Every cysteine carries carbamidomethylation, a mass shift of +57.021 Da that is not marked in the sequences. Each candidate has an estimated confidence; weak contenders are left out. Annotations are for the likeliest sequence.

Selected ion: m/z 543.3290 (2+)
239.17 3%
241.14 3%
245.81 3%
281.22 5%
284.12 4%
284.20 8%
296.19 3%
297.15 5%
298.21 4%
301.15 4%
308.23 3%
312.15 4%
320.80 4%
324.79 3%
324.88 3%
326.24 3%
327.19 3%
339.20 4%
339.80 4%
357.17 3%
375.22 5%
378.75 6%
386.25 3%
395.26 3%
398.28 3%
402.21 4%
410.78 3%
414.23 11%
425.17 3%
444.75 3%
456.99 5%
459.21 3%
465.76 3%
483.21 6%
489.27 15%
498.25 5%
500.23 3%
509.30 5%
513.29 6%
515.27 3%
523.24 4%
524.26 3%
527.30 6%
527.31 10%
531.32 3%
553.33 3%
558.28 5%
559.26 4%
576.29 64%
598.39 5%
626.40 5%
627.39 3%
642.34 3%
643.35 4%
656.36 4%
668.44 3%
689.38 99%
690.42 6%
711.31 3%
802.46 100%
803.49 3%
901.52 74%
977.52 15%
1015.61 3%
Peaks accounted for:
375.22  y3
489.27  y4
576.29  y5
689.38  y6
802.46  y7
901.52  y8
284.20  b3
558.28  y5-H2O
559.26  y5-NH3
301.15  SNV internal
326.24  LVL internal
414.23  ISNV internal
Top candidate: ALVLISNVEK (firm)
Modifications: none
Chemical formula: C49H88N12O15
Theoretical neutral mass: 1084.6492 Da
Precursor error: -5.3 ppm
Backbone bonds with an ion: 6 of 9
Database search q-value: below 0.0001
Order not shown by the fragments: A1-L2, V8-K10

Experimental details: Species sampled: Bos taurus. Conditions of this sample: material: pool of 4 embryos; time: 4-6 cell stage. enzyme=trypsin. Analysis was carried out on timsTOF.